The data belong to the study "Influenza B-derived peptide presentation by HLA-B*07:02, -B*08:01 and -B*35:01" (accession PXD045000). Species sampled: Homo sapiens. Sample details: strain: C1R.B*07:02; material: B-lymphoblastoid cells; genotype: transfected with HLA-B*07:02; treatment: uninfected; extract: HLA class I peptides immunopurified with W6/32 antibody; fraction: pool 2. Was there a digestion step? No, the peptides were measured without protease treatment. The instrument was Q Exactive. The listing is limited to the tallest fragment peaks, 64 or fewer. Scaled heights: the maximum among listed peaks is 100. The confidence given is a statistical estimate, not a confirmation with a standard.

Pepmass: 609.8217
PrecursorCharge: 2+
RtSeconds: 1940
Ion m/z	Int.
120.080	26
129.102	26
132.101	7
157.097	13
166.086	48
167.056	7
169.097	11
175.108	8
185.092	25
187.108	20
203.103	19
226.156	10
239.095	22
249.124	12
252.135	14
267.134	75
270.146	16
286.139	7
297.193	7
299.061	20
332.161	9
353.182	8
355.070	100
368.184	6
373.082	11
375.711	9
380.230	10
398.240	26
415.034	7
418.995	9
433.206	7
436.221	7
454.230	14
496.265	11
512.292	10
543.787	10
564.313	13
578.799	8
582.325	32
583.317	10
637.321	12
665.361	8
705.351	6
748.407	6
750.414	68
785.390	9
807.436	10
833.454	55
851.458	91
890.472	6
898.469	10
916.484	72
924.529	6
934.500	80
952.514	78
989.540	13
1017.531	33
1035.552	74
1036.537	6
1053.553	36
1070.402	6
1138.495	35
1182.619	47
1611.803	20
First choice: KPATPSPATTTF
Match confidence: near certain
Other possibilities: -
Molecular formula: C55H87N13O18
Error: -0.3 ppm
Intensity explained: 61%
Bond coverage: 8 of 11
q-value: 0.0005
Observed mass: 1217.629 Da
Order not fixed by the main ion series: K1-P2, P5-S6, P7-A8
Peak assignments: 120.080 -> Imm-F, 157.097 -> internal PS-CO, 166.086 -> y(1), 169.097 -> internal PA, 175.108 -> internal TT-CO, 185.092 -> internal PS, 203.103 -> internal TT, 226.156 -> b(2), 249.124 -> y(2)-H2O, 252.135 -> internal PAT-H2O, 267.134 -> y(2), 270.146 -> internal PAT, 286.139 -> internal TPS, 297.193 -> b(3), 353.182 -> internal PSPA, 368.184 -> y(3), 375.711 -> b(8)(2+), 380.230 -> b(4)-H2O, 398.240 -> b(4), 454.230 -> internal PATPS, 564.313 -> b(6)-H2O, 582.325 -> b(6), 637.321 -> y(6), 750.414 -> b(8), 833.454 -> b(9)-H2O, 851.458 -> b(9), 934.500 -> b(10)-H2O, 952.514 -> b(10), 1035.552 -> b(11)-H2O, 1036.537 -> b(11)-NH3, 1053.553 -> b(11)